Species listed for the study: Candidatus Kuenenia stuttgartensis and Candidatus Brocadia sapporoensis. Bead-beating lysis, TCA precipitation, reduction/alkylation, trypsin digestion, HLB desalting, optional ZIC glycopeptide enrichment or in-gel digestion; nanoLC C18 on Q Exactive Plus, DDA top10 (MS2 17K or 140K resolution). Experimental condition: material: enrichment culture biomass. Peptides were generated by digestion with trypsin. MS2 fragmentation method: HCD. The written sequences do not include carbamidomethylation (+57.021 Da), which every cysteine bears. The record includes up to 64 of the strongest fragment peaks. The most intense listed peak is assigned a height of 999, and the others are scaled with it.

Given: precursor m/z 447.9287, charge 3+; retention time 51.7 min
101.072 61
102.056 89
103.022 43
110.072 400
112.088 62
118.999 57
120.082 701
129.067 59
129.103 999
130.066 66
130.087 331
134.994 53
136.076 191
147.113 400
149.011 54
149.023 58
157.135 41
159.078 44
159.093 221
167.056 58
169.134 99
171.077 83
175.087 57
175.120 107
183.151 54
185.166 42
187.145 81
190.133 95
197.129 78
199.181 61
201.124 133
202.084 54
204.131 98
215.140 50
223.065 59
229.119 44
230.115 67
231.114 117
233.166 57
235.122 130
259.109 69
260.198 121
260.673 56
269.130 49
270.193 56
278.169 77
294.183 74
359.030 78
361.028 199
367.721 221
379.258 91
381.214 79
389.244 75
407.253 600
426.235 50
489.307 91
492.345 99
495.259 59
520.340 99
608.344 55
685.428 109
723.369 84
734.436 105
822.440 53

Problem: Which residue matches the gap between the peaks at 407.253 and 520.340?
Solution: Between the peaks lies a gap of 113.087, matching leucine or isoleucine (L/I), for which the residue mass is 113.084.

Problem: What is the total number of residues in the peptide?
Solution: The peptide is 11 residues long.

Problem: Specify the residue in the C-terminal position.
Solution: Lysine (K)

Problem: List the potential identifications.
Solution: RLHIVDINSFK (confidence 99%)

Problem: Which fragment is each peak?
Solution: y(1) (147.113) | y(2) (294.183) | y(3) (381.214) | y(4) (495.259) | y(5) (608.344) | y(6) (723.369) | y(7) (822.440) | b(2) (270.193) | b(3) (407.253) | b(3)^2 (204.131) | b(4) (520.340) | b(4)^2 (260.673) | b(6) (734.436) | b(6)^2 (367.721) | y(1)-18 (129.103) | y(1)-17 (130.087) | b(3)-18 (389.244) | a(3) (379.258) | a(4) (492.345) | int. DI-28 (201.124) | int. NS (202.084) | int. DI (229.119) | imm(H) (110.072) | imm(R-17) (112.088) | imm(F) (120.082)

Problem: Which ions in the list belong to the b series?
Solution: b2, b3, b4 and b6.

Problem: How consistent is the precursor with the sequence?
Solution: Error in ppm: +5.8 (calculated m/z 447.9261).